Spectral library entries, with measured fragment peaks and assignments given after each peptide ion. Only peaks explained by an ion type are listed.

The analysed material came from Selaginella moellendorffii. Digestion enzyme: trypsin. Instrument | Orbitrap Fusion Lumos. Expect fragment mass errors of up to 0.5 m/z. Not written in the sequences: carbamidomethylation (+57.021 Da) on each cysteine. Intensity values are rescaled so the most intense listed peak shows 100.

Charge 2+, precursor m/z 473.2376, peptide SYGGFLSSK
696.5;35% [y7 iso1],
695.6;100% [y7],
639.5;1% [y6 iso1],
638.5;4% [y6],
464.5;18% [p-H2O^2+],
435.4;1% [y4 iso1],
434.4;3% [y4],
430.0;3% [y8^2+],
321.3;2% [y3],
251.1;14% [b2],
223.2;27% [a2]
Confidence: confident

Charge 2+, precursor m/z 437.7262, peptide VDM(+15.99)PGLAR
775.6;7% [y7],
661.5;10% [y6 iso1],
660.5;26% [y6],
629.5;5% [b6],
514.4;26% [y5 iso1],
513.4;100% [y5],
428.6;40% [p-H2O^2+],
388.5;20% [y7^2+],
362.2;36% [b3],
359.5;18% [y3],
330.8;61% [y6^2+],
246.2;7% [y2],
215.0;6% [b2]
Confidence: confident